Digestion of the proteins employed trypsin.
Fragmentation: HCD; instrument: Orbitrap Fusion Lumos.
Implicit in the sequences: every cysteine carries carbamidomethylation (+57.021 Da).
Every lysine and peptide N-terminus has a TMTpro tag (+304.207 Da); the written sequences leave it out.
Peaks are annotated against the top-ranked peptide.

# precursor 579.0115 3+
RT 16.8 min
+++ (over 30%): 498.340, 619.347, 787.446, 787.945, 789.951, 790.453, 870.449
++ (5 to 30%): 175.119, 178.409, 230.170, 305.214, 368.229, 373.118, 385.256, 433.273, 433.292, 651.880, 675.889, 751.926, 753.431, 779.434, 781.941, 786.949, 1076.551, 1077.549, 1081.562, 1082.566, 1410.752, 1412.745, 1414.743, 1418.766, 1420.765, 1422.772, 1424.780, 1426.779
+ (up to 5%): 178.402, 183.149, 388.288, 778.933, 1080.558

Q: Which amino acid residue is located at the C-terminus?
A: R, that is, arginine.

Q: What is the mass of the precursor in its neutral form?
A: 1734.013 Da, which is the difference m/z − 1.00728 multiplied by 3.

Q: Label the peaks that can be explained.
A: 175.119 [y1 +R], 385.256 [y3 +PL], 498.340 [y4 +L], 870.449 [y7 +PCD], 651.880 [y8^2 +K], 433.273 [b1 +Q], 433.292 [b2^2 +K], 619.347 [b5^2 +PCD], 675.889 [b6^2 +L], 368.229 [y3-NH3], 373.118 [int PCD], 305.214 [cleaved tag]

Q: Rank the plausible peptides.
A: QKPCDLPLR (99%)